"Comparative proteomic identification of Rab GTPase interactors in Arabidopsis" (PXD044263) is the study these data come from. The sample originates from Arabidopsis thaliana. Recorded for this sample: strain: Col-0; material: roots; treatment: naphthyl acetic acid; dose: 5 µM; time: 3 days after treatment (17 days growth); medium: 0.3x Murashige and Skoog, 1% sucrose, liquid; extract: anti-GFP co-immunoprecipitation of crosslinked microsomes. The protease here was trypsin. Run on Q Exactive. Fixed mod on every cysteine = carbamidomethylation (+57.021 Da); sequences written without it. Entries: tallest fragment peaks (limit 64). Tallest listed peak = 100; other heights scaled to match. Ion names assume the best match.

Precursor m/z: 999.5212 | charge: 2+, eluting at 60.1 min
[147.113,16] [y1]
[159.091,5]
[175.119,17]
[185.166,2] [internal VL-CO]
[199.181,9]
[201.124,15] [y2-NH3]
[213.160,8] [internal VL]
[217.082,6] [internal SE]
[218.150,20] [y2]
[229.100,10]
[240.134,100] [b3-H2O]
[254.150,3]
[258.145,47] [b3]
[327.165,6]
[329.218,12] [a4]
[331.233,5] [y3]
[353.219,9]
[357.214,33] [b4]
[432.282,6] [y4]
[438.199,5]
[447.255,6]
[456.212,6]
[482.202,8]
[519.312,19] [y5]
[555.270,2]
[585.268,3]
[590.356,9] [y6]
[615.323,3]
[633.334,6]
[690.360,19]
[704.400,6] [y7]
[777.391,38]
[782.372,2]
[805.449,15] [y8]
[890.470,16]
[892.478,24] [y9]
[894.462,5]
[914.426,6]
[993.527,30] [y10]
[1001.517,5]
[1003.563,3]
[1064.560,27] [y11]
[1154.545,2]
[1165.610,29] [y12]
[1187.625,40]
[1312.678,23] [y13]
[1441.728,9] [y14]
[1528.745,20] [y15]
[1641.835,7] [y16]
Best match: GTVVLSEFTATSTNASTIAK (confidence 99%)
Modified residues: none
Bonds covered: 17 of 19
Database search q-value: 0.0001
Protein match: Vesicle-associated membrane protein 711 (VAMP711, O49377)
Residues: 11-30
Taxon: Arabidopsis thaliana